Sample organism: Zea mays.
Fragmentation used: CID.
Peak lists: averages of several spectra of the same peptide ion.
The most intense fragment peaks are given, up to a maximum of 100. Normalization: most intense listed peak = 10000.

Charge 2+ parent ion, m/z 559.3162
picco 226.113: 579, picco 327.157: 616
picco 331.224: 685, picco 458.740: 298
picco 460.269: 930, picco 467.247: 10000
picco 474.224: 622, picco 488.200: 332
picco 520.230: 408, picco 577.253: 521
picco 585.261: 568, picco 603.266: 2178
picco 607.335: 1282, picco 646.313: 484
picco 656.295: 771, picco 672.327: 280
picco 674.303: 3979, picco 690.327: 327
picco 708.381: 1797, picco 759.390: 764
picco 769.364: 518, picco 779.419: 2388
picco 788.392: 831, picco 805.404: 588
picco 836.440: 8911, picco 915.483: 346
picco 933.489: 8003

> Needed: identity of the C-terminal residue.
Lysine (K)

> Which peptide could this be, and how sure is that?
AIPGATFEAIK - secure

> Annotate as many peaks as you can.
internal PGA (226.113) | internal PGAT (327.157) | y9-NH3++ (458.740) | y4 (460.269) | y9++ (467.247) | internal PGATF (474.224) | internal PGATFE (603.266) | y5 (607.335) | y6 (708.381) | y7 (779.419) | y8 (836.440) | y9-H2O (915.483) | y9 (933.489)

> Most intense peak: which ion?
Peak m/z 467.247 -> y9++: the last 9 residues (PGATFEAIK), charge 2+.

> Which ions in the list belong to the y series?
y4, y5, y6, y7, y8 and y9.

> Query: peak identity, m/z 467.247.
At m/z 467.247 the ion is y9++, which denotes the last 9 residues (PGATFEAIK), charge 2+.